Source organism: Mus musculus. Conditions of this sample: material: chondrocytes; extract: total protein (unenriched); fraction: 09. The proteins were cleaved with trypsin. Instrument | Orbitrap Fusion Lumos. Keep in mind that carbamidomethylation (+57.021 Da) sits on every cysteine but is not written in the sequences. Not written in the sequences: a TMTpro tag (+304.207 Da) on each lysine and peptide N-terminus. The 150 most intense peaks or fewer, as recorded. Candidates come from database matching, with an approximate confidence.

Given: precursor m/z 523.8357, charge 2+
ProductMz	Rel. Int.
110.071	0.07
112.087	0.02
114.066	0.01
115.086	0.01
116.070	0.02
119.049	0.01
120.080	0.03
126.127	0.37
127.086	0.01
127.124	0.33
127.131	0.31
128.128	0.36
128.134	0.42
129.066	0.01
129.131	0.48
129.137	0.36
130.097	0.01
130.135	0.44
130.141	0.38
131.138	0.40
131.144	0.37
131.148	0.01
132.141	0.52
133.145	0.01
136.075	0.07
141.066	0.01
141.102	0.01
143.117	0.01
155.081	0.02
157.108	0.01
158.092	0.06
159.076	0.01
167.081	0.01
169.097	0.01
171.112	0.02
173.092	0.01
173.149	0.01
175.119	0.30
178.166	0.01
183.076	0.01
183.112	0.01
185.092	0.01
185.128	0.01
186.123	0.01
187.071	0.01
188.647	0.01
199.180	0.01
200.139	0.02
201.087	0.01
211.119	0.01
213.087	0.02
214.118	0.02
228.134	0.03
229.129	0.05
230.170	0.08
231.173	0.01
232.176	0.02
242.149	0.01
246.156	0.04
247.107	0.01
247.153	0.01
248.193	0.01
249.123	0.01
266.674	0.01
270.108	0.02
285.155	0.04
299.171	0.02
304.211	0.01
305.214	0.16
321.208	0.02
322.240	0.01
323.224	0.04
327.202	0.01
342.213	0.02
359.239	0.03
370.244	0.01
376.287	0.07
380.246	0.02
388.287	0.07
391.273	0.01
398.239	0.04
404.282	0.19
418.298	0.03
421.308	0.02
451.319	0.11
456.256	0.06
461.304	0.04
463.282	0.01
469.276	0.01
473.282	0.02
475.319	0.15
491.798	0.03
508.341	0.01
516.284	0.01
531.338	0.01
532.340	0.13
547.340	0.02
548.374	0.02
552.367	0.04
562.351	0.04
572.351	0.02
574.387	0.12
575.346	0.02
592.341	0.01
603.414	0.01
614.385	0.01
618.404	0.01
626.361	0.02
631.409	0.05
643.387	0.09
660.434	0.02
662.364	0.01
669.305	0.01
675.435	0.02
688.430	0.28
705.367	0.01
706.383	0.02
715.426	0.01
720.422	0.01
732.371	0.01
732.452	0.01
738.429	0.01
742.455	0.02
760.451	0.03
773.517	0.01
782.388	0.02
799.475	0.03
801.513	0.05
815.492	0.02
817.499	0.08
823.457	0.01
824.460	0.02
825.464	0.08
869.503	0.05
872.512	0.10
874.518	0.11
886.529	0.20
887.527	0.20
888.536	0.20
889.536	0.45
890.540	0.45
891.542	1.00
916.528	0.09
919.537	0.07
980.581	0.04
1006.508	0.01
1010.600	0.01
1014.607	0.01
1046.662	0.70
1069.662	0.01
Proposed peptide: VAVNLAR
Confidence: high, 99%
Mods: only the fixed ones | Formula: C40[13C]7H84N12[15N]2O12 | Precursor mass error: -0.0 ppm | Backbone bonds with an ion: 6 of 6 | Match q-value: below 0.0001 | From protein: Protein GPR108 (Gpr108, Q91WD0) | Position in protein: 460-466 | Taxon: Mus musculus | Residues the ladder does not order: none
Interpreted peaks: y1 175.119; y2 246.156; y3 359.239; y4 473.282; y5 572.351; y6 643.387; b1 404.282; b2 475.319; b3 574.387; b4 688.430; b5 801.513; y1-H2O 157.108; y1-NH3 158.092; y2-NH3 229.129; y3-NH3 342.213; y4-NH3 456.256; y6-NH3 626.361; a1 376.287; a4 660.434; a5 773.517; prec 1046.662; AVN internal 285.155; NLA internal 299.171; VNL internal 327.202; AVNL internal 398.239; Imm-R-NH3 112.087; intact tag 305.214; tag reporter 126.127; tag reporter 127.124; tag reporter 127.131; tag reporter 128.128; tag reporter 128.134; tag reporter 129.131; tag reporter 129.137; tag reporter 130.135; tag reporter 130.141; tag reporter 131.138; tag reporter 131.144; tag reporter 131.148; tag reporter 132.141; tag reporter 133.145